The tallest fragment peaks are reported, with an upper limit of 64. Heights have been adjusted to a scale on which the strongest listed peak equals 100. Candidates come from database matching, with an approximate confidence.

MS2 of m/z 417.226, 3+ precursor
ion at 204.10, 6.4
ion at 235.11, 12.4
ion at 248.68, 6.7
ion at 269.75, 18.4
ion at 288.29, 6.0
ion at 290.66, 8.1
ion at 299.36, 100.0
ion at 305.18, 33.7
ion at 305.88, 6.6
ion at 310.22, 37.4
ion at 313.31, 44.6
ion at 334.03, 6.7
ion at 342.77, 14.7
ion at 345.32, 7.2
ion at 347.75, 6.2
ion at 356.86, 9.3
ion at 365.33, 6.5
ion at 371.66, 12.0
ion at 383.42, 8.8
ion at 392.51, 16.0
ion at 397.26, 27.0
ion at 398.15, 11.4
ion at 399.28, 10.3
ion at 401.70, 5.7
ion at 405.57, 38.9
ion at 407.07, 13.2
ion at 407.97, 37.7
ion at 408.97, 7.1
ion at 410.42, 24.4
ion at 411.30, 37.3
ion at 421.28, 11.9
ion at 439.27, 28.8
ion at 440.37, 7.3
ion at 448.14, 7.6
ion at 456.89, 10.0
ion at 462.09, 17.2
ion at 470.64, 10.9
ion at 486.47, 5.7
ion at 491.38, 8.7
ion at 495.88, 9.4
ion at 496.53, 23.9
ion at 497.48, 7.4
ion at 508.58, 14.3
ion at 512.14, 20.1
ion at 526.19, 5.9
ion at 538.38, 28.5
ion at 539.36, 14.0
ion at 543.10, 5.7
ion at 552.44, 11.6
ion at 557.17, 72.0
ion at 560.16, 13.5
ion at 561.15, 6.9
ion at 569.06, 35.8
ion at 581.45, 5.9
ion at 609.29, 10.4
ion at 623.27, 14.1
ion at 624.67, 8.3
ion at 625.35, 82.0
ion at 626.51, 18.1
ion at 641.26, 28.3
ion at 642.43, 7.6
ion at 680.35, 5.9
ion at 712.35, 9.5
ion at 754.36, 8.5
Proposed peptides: {"LNHFLSVEYK": "confident"}
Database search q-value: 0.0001
Residues the ladder does not order: N2-H3, F4-S6
Matched peaks:
| m/z | ion |
|---|---|
| 269.75 | y4++ |
| 310.22 | y2 |
| 313.31 | y5++ or b5++ |
| 347.75 | b6-H2O++ |
| 356.86 | b6++ |
| 365.33 | b3 |
| 397.26 | b7-H2O++ |
| 411.30 | prec-H2O+++ |
| 421.28 | y3-H2O |
| 439.27 | y3 |
| 440.37 | y3 13C |
| 538.38 | y4 |
| 552.44 | b9++ |
| 569.06 | y9++ |
| 625.35 | y5 or b5 |
| 712.35 | b6 |

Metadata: Species listed for the study: Bathymodiolus thermophilus and Bathymodiolus azoricus. The sample: material: gill tissue. Proteins were subjected to digestion with trypsin. Fragment m/z values are accurate only to about 0.5.